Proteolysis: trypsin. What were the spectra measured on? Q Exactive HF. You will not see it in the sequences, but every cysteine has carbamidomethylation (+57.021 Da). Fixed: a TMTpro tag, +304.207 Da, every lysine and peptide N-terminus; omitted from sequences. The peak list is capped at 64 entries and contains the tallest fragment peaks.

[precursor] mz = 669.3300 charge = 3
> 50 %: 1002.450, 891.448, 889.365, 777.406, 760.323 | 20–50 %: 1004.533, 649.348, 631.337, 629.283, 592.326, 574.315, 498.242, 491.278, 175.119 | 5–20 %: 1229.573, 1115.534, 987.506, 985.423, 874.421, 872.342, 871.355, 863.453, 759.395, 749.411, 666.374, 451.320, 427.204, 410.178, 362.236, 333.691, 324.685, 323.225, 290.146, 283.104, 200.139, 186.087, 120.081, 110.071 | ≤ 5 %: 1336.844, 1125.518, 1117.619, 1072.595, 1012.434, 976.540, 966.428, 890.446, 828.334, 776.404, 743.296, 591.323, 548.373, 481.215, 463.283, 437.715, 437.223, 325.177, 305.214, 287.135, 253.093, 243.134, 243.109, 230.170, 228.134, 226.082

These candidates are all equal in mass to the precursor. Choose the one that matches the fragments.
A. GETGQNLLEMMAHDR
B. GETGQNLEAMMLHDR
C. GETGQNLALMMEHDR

Option A.

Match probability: 0.99
Fragment ions:
mz,ion
110.071,immonium H
175.119,y1
186.087,int. GQ
200.139,int. NL-CO
228.134,int. NL
243.109,int. QN
243.134,int. LE
253.093,int. HD
287.135,int. TGQ
290.146,y2
305.214,whole tag
362.236,b1
410.178,y3-NH3
427.204,y3
463.283,a2
481.215,y4-NH3
491.278,b2
498.242,y4
574.315,b3-H2O
592.326,b3
629.283,y5
631.337,b4-H2O
649.348,b4
743.296,y6-NH3
749.411,a5
759.395,b5-H2O
760.323,y6
777.406,b5
863.453,a6
871.355,y7-H2O
872.342,y7-NH3
874.421,b6-NH3
889.365,y7
891.448,b6
976.540,a7
985.423,y8-NH3
987.506,b7-NH3
1002.450,y8
1004.533,b7
1115.534,y9
1117.619,b8
1229.573,y10